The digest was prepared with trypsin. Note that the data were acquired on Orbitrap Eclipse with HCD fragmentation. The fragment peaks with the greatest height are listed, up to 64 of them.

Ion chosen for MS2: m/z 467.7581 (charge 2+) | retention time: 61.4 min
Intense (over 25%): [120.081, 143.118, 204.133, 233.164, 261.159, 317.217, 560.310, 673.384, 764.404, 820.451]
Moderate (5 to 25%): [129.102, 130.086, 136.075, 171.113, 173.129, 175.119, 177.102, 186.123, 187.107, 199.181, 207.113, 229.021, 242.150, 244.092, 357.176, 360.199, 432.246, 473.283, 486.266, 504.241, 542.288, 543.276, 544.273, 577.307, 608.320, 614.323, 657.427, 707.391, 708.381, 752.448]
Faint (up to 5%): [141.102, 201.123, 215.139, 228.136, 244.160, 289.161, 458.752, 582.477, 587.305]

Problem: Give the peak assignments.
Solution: 120.081: imm F, 143.118: a2, 171.113: b2, 175.119: y1, 228.136: b3, 242.150: IAG internal, 289.161: y3, 360.199: y4, 458.752: prec-18(2+), 473.283: y5, 560.310: y6, 764.404: y8

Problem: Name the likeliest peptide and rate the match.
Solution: GLGFSIAGGR
Estimated probability: 0.99

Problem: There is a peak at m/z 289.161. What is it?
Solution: The ion observed at m/z 289.161 is y3. It represents the last 3 residues (GGR), charge 1+.

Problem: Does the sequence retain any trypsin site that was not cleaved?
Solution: It has none.

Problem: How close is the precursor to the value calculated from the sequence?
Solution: Calculated m/z 467.7589 implies an error of -1.7 ppm.

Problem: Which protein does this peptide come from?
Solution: PDZ domain-containing protein 2 (PDZD2, O15018), residues 596 to 605.